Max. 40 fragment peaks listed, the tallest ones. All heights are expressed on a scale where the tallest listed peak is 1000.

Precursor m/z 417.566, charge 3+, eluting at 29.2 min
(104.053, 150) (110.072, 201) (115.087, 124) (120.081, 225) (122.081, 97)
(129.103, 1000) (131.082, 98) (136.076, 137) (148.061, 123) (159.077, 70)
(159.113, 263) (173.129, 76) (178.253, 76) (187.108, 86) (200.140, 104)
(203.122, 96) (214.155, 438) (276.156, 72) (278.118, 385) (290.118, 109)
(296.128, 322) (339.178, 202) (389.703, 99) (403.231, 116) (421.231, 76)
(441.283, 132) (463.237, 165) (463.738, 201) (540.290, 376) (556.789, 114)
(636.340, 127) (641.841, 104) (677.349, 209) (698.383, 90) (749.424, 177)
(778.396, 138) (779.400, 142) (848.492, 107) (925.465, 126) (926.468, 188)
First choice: ISAMVLTKMKE
Confidence in the match: 0.90
Formula: C54H99N13O16S2
Cleavages seen: 5 of 10
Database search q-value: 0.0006
Protein match: Endoplasmic reticulum chaperone BiP (HSPA5, P11021)
Taxon: Homo sapiens
Measured neutral mass: 1249.676 Da
Residues the ladder does not order: I1-M4, T7-M9
Peaks accounted for: 148.061 y1, 276.156 y2, 636.340 y5, 749.424 y6, 848.492 y7, 173.129 a2, 104.053 imm M

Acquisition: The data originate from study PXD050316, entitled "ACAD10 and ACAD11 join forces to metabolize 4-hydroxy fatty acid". The sample originates from Homo sapiens. The sample: material: cell lysate affinity pull-down; extract: anti-HA pull-down. Protein digestion was performed with Glu-C. MS/MS on Orbitrap Fusion Lumos, fragmentation by HCD.